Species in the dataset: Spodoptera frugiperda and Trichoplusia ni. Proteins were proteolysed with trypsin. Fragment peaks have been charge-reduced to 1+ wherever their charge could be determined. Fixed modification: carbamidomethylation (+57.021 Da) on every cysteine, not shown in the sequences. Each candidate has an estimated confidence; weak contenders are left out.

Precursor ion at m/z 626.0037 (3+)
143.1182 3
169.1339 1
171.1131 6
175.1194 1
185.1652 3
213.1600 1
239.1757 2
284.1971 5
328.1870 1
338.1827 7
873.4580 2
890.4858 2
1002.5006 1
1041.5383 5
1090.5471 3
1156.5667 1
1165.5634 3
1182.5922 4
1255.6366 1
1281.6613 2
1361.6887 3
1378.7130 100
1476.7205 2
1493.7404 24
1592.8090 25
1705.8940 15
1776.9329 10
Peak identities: a2+ at 143.1182, b2+ at 171.1131, y1+ at 175.1194, IV-CO internal at 185.1652, IV internal at 213.1600, b3+ at 284.1971, IVD internal at 328.1870, y2+ at 338.1827, y7-NH3+ at 873.4580, y7+ at 890.4858, y8-NH3+ at 1002.5006, y9-NH3+ at 1165.5634, y9+ at 1182.5922, y10+ at 1281.6613, y11-NH3+ at 1361.6887, y11+ at 1378.7130, y12-NH3+ at 1476.7205, y12+ at 1493.7404, y13+ at 1592.8090, y14+ at 1705.8940, y15+ at 1776.9329
Candidates:
1. VAIVDPVYEPVRAEYR	0.99
Modified residues: none
Molecular formula: C86H134N22O25
Monoisotopic mass: 1874.9890 Da
Error: +0.1 ppm
Explained intensity: 95%
Bond coverage: 10 of 15
Order taken from the database: Y8-E9, P10-E14